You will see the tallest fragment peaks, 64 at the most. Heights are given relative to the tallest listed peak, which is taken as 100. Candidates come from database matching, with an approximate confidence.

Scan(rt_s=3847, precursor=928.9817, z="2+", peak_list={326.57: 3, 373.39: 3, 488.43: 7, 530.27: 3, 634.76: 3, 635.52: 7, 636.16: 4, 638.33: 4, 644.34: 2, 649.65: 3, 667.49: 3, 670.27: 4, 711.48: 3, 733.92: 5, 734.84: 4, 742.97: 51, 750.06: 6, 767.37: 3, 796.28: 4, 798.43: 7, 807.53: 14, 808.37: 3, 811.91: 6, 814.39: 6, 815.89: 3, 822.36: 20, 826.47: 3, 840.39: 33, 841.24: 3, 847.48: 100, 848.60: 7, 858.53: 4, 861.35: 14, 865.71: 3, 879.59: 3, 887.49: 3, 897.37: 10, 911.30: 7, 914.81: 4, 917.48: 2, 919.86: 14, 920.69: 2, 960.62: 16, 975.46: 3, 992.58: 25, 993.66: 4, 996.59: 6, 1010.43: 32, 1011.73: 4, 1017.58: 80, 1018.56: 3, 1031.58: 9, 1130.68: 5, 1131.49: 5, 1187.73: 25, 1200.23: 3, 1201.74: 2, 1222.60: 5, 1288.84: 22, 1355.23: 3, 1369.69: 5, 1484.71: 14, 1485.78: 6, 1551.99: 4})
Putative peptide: not identified
Observed mass: 1855.949 Da

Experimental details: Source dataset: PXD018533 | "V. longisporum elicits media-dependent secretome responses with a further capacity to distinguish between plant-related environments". The sample is from Verticillium longisporum. Sample conditions: strain: Vl43; material: culture supernatant (exoproteome); medium: simulated xylem medium; time: 4 days in test medium after 4 days pre-culture. Digestion enzyme: trypsin. How were the spectra acquired? On LTQ Orbitrap Velos, using CID. Low-resolution MS/MS; allow 0.5 m/z on fragment masses.